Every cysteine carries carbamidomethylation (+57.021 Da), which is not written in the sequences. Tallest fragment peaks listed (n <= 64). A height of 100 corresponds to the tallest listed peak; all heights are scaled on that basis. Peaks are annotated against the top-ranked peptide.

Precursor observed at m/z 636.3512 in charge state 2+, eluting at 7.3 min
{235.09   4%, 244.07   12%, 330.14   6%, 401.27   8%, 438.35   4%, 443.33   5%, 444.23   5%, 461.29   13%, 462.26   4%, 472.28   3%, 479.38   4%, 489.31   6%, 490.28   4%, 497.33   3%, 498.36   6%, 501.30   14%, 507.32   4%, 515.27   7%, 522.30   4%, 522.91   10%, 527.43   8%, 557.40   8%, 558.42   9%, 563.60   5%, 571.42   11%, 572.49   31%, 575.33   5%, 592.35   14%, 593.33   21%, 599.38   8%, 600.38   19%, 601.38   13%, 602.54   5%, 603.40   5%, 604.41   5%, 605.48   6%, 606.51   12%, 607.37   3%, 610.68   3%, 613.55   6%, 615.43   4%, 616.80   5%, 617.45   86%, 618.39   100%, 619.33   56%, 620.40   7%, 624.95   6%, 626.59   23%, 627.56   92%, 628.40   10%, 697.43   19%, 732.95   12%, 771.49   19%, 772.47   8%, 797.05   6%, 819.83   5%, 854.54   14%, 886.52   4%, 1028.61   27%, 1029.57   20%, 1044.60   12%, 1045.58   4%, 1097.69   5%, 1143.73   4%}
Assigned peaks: {"444.23": "y_4", "771.49": "y_8", "886.52": "y_9 +D", "479.38": "y_10++ +A", "1044.60": "y_11 +S", "522.91": "y_11++", "1143.73": "y_12 +V", "501.30": "b_5", "558.42": "b_6 +G", "1028.61": "b_11", "697.43": "y_7-NH3", "1097.69": "a_12", "572.49": "y_5 or y_12++", "627.56": "precursor-H2O++", "772.47": "y_8 M+1", "1029.57": "b_11 M+1", "1045.58": "y_11 M+1"}
Putative IDs:
  KVSADGAAKAEPK (99%)
Theoretical neutral mass: 1270.6881 Da
Precursor mass error: -0.2 ppm
Intensity explained: 33%
Bond coverage: 8 of 12
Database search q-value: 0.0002
Observed mass: 1270.688 Da
Order taken from the database: A7-K9, A10-E11, P12-K13

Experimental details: This sample is of Mus musculus origin. Digestion: trypsin. The mass spectrometer used for acquisition was LTQ Orbitrap Velos. MS2 resolution: low (0.5 m/z tolerance).